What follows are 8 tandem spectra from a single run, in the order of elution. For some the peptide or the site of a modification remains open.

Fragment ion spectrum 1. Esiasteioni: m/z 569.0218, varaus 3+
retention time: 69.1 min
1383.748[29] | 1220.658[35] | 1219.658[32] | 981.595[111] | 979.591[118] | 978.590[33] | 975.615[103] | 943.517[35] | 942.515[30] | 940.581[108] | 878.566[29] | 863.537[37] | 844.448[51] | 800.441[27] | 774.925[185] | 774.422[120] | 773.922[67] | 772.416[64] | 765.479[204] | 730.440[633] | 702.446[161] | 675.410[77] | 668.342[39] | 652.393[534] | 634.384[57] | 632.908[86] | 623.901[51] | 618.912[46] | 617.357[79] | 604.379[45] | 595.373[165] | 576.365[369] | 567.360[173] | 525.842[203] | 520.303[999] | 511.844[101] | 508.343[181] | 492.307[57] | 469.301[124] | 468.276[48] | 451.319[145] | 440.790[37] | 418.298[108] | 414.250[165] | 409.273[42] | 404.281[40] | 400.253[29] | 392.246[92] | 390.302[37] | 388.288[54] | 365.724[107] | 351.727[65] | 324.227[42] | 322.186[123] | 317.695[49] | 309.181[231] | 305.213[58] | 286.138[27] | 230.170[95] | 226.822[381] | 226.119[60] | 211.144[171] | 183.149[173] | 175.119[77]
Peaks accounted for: 451.319: y1+ +K[TMTpro]; 508.343: y2+ +G; 595.373: y3+ +S; 652.393: y4+ +G; 765.479: y5+ +I; 878.566: y6+ +I; 975.615: y7+ +P; 392.246: b1+ +[TMTpro]-S; 520.303: b2+ +Q; 617.357: b3+ +P; 730.440: b4+ +L; 940.581: b6+ +PI; 634.384: y4-H2O+; 317.695: y4-H2O++; 492.307: a2+; 702.446: a4+; 183.149: PL-CO internal; 211.144: PL internal; 226.119: QP internal; 324.227: LPI internal; 305.213: intact tag
Rank 1: [TMTpro]-SQPLPIIGSGK[TMTpro], 99%
PTMs: a TMTpro tag on the N-terminus and a TMTpro tag on K11
Precursor mass error: +0.3 ppm
Bond coverage: 10 of 10

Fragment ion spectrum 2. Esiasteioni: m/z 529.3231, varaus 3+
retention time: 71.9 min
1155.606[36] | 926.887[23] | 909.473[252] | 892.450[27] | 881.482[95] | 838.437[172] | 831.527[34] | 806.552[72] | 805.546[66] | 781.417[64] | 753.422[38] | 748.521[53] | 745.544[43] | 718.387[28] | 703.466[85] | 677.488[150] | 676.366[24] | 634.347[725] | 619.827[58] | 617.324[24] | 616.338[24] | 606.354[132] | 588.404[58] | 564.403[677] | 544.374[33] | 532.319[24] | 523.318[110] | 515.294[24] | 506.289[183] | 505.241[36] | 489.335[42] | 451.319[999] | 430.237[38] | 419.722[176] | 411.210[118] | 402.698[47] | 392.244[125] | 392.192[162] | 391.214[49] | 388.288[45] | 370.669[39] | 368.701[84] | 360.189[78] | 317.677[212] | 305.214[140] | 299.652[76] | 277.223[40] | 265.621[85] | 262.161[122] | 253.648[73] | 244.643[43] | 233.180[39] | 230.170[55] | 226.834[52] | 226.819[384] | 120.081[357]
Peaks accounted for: 451.319: y1+ +K[TMTpro]; 564.403: y2+ +L; 677.488: y3+ +L; 748.521: y4+ +A; 805.546: y5+ +G; 392.244: b1+ +[TMTpro]-S; 506.289: b2+ +N; 634.347: b3+ +Q; 781.417: b4+ +F; 838.437: b5+ +G; 909.473: b6+ +A; 616.338: b3-H2O+; 617.324: b3-NH3+; 892.450: b6-NH3+; 606.354: a3+; 753.422: a4+; 881.482: a6+; 523.318: parent-H2O+++; 120.081: imm(F); 305.214: intact tag
Rank 1: [TMTpro]-SNQFGALLK[TMTpro], 99%
PTMs: a TMTpro tag on the N-terminus and a TMTpro tag on K9
Precursor mass error: -0.6 ppm
Bond coverage: 8 of 8

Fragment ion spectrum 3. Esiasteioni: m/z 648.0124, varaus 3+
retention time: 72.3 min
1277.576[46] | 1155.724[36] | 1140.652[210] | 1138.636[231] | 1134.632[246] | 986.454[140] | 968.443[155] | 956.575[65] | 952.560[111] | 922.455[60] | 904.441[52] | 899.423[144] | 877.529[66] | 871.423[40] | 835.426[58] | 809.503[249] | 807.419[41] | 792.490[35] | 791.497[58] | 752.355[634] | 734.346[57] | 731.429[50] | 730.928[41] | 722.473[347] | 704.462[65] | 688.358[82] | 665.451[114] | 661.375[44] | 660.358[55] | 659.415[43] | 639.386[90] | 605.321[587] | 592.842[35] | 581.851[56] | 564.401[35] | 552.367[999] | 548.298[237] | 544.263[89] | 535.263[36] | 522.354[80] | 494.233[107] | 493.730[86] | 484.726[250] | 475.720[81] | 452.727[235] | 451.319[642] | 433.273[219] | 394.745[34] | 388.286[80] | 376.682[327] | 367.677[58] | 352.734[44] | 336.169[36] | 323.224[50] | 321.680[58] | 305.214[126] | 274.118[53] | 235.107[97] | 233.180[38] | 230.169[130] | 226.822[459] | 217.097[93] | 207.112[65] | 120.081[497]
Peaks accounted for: 451.319: y1+ +K[TMTpro]; 552.367: y2+ +T; 665.451: y3+ +L; 722.473: y4+ +G; 809.503: y5+ +S; 956.575: y6+ +F; 433.273: b1+ +[TMTpro]-Q; 548.298: b2+ +N[Deamidated]; 605.321: b3+ +G; 752.355: b4+ +M[Oxidation]; 899.423: b5+ +F; 986.454: b6+ +S; 1277.576: b9+ +FSG; 704.462: y4-H2O+; 352.734: y4-H2O++; 791.497: y5-H2O+; 660.358: y9-H2O++; 688.358: b4-CH4SO+; 734.346: b4-H2O+; 835.426: b5-CH4SO+; 922.455: b6-CH4SO+; 968.443: b6-H2O+; 871.423: a5+; 207.112: FS-CO internal; 217.097: FS-H2O internal; 235.107: FS internal; 120.081: imm(F); 305.214: intact tag
Rank 1: [TMTpro]-QN[Deamidated]GM[Oxidation]FSFSGLTK[TMTpro], 98%
PTMs: a TMTpro tag on the N-terminus, deamidation on N2, oxidation on M4 and a TMTpro tag on K12
Precursor mass error: -0.5 ppm
Bond coverage: 11 of 11

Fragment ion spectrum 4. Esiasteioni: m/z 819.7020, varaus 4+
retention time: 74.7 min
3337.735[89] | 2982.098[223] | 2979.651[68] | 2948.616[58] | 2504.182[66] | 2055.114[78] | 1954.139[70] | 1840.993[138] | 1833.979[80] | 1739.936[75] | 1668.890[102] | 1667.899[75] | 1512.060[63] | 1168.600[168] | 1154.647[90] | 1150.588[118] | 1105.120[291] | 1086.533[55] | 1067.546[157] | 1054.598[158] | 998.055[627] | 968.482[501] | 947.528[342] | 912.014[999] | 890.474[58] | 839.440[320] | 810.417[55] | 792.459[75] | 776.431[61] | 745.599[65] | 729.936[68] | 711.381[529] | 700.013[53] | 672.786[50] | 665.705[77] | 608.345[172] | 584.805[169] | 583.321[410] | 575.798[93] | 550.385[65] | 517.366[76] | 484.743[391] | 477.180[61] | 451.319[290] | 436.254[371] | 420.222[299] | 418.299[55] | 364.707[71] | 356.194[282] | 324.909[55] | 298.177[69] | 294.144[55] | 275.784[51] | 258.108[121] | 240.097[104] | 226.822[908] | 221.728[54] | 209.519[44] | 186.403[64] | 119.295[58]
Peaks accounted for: 451.319: y1+ +K[TMTpro]; 550.385: y2+ +V; 912.014: y14++; 608.345: y14+++; 947.528: y15++ +A; 998.055: y16++ +T; 665.705: y16+++; 1054.598: y17++ +I; 1105.120: y18++ +T; 1154.647: y19++ +V; 436.254: b1+ +[TMTpro]-M; 583.321: b2+ +F; 711.381: b3+ +Q; 839.440: b4+ +Q; 968.482: b5+ +E; 1067.546: b6+ +V; 1168.600: b7+ +T; 1150.588: b7-H2O+; 240.097: QE-H2O internal; 258.108: QE internal
Rank 1: [TMTpro]-MFQQEVTITAPN[Ammonia-loss]GLHTRPAAQFVK[TMTpro], 60% / [TMTpro]-MFQQEVTITAPNGLHTRPAAQ[Ammonia-loss]FVK[TMTpro], 5% / something unlisted, 35%
Localization is not certain.

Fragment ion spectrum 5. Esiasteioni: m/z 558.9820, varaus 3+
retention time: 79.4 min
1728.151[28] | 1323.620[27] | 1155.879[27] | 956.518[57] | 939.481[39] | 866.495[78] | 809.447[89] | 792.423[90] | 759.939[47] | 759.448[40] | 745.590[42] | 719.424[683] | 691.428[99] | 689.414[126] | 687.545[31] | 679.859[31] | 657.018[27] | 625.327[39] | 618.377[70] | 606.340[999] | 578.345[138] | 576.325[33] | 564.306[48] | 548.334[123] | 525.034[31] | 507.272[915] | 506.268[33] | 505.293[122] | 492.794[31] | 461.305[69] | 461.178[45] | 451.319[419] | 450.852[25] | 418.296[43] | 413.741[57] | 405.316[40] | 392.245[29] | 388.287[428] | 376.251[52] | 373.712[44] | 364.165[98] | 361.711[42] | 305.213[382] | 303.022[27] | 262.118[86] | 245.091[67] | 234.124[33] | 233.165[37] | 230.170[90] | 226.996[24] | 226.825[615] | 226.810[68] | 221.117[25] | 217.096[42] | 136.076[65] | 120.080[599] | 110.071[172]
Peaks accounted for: 451.319: y1+ +K[TMTpro]; 548.334: y2+ +N[Ammonia-loss]; 809.447: y4+ +NF; 956.518: y5+ +F; 392.245: b1+ +[TMTpro]-S; 507.272: b2+ +D; 606.340: b3+ +V; 719.424: b4+ +L; 866.495: b5+ +F; 792.423: y4-NH3+; 939.481: y5-NH3+; 576.325: y7-NH3++; 578.345: a3+; 691.428: a4+; 217.096: FN[Ammonia-loss]-CO internal; 234.124: FN-CO internal; 245.091: FN[Ammonia-loss] internal; 262.118: FN internal; 120.080: imm(F); 305.213: intact tag
Rank 1: [TMTpro]-SDVLFNFN[Ammonia-loss]K[TMTpro], 75% / something unlisted, 25%

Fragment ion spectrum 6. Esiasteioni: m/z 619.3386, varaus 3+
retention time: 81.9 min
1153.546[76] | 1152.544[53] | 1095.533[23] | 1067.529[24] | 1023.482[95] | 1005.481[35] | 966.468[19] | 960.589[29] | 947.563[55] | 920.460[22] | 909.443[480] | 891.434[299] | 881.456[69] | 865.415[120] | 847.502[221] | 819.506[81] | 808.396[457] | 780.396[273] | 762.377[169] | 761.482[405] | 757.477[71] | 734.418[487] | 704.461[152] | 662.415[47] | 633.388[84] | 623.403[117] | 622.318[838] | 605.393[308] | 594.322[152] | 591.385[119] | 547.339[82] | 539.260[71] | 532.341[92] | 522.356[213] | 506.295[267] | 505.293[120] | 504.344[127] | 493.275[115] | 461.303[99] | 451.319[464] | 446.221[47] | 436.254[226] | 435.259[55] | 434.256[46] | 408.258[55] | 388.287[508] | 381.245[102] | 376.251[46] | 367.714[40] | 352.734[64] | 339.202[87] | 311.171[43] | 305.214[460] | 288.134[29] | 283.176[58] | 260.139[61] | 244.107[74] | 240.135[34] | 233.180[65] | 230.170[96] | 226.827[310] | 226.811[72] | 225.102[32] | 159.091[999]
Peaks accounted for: 451.319: y1+ +K[TMTpro]; 522.356: y2+ +A; 605.393: y3+ +T[Dehydrated]; 704.461: y4+ +V; 352.734: y4++; 761.482: y5+ +G; 381.245: y5++; 947.563: y6+ +W; 436.254: b1+ +[TMTpro]-M; 493.275: b2+ +G; 622.318: b3+ +E; 808.396: b4+ +W; 909.443: b5+ +T; 1152.544: b7+ +WG; 504.344: y2-H2O+; 891.434: b5-H2O+; 408.258: a1+; 594.322: a3+; 240.135: GVT[Dehydrated] internal; 244.107: WG internal; 260.139: WT-CO internal; 288.134: WT internal; 311.171: GVT[Dehydrated]A internal; 159.091: imm(W); 305.214: intact tag
Rank 1: [TMTpro]-MGEWTWGVT[Dehydrated]AK[TMTpro], 85% / something unlisted, 15%
PTMs: a TMTpro tag on the N-terminus, dehydration on T9 and a TMTpro tag on K11
Precursor mass error: -0.4 ppm
Bond coverage: 10 of 10

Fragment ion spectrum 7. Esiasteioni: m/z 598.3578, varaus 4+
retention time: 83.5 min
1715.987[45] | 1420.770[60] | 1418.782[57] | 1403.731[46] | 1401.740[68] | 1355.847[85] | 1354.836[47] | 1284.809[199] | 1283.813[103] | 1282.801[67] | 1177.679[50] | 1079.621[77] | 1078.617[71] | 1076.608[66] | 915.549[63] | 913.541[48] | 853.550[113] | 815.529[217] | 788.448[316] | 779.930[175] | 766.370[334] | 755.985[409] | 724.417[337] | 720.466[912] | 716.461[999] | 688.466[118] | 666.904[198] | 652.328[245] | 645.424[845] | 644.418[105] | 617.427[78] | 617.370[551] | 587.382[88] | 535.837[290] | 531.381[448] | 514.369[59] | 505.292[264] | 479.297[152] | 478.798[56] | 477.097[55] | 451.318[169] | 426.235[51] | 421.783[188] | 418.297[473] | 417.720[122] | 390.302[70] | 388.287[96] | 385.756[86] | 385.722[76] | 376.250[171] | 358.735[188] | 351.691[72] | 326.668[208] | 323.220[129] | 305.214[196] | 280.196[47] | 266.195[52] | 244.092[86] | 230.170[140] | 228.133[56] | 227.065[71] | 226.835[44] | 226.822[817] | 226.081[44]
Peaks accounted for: 514.369: y4+; 853.550: y7+ +PLE; 720.466: y10++ +PGK[TMTpro]; 755.985: y11++ +A; 376.250: b1+ +[TMTpro]-A; 505.292: b2+ +E; 652.328: b3+ +M[Oxidation]; 766.370: b4+ +N; 587.382: PGK[TMTpro] internal; 305.214: intact tag
Rank 1: [TMTpro]-AEM[Oxidation]NIAPGK[TMTpro]PLELLLR at M+1, 99%
PTMs: a TMTpro tag on the N-terminus, oxidation on M3 and a TMTpro tag on K9
Bond coverage: 8 of 15

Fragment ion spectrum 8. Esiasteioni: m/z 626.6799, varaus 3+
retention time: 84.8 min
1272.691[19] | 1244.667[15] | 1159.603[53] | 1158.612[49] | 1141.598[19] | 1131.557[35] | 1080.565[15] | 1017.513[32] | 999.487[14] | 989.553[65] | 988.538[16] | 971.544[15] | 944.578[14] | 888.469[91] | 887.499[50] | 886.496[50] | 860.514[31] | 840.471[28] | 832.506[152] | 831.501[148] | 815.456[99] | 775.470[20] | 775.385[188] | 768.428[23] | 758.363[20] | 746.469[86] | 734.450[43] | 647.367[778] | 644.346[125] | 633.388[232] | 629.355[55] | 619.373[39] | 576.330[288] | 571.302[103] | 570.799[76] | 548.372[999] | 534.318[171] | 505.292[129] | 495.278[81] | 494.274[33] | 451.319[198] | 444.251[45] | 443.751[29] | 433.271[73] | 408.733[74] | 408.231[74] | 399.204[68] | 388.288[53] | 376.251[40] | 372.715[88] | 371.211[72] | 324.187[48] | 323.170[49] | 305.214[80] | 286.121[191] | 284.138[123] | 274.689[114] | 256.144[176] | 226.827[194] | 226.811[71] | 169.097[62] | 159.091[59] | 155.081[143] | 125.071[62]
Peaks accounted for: 644.346: y6+; 775.385: y7+ +M; 888.469: y8+ +L; 1017.513: y9+ +E; 1131.557: y10+ +N; 433.271: b1+ +[TMTpro]-Q; 534.318: b2+ +T; 633.388: b3+ +V; 746.469: b4+ +L; 860.514: b5+ +N; 989.553: b6+ +E; 758.363: y7-NH3+; 971.544: b6-H2O+; 305.214: intact tag
Rank 1: [TMTpro]-QTVLNELMNNVAAR at M+1, 99%
PTMs: a TMTpro tag on the N-terminus
Bond coverage: 8 of 13

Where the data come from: For digestion, trypsin was used. Mass spectrometer: Orbitrap Fusion Lumos.